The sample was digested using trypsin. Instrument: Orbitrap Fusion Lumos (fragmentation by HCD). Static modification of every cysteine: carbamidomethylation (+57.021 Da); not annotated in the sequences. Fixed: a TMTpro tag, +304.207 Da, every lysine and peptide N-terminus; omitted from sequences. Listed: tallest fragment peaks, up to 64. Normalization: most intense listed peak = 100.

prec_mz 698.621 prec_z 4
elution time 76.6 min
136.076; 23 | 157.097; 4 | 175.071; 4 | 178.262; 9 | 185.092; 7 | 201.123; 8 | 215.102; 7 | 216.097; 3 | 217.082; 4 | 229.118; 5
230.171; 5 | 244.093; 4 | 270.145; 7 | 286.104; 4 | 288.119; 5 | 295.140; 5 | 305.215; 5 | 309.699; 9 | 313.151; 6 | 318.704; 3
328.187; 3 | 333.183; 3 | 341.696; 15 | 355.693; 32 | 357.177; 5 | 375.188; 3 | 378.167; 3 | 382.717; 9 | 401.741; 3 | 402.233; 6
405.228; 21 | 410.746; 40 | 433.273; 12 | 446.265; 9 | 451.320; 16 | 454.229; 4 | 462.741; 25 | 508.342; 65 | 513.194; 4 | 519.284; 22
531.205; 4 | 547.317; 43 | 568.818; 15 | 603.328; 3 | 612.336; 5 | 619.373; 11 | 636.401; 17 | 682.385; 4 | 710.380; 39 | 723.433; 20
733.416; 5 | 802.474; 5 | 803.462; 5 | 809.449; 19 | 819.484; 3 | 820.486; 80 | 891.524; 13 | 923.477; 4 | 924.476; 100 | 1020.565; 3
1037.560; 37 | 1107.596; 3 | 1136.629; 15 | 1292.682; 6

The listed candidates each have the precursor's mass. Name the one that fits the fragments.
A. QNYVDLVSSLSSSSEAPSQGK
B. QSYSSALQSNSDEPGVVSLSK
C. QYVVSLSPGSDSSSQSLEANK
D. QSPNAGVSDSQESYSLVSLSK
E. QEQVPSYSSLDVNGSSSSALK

Result: A, QNYVDLVSSLSSSSEAPSQGK. The matched b and y ions number 18 for A, 2 for B, 5 for C, 2 for D and 2 for E.

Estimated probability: 0.99
Marked peaks: 136.076: Imm-Y, 157.097: internal PS-CO, 175.071: internal SS, 185.092: internal PS, 201.123: internal SL, 215.102: internal VD, 216.097: internal SQ, 217.082: internal SE, 229.118: internal DL, 288.119: internal SEA, 295.140: internal PSQ-H2O, 305.215: cleaved tag, 313.151: internal PSQ, 318.704: y3++, 328.187: internal VDL, 375.188: internal SSLS, 378.167: internal YVD, 401.741: y5-H2O++, 402.233: y5-NH3++, 410.746: y5++, 433.273: b1, 446.265: y6++, 451.320: y1, 508.342: y2, 547.317: b2, 619.373: y3-NH3, 636.401: y3, 682.385: a3, 710.380: b3, 723.433: y4, 802.474: y5-H2O, 803.462: y5-NH3, 809.449: b4, 820.486: y5, 891.524: y6, 924.476: b5, 1020.565: y7, 1037.560: b6, 1107.596: y8, 1136.629: b7, 1292.682: b9-H2O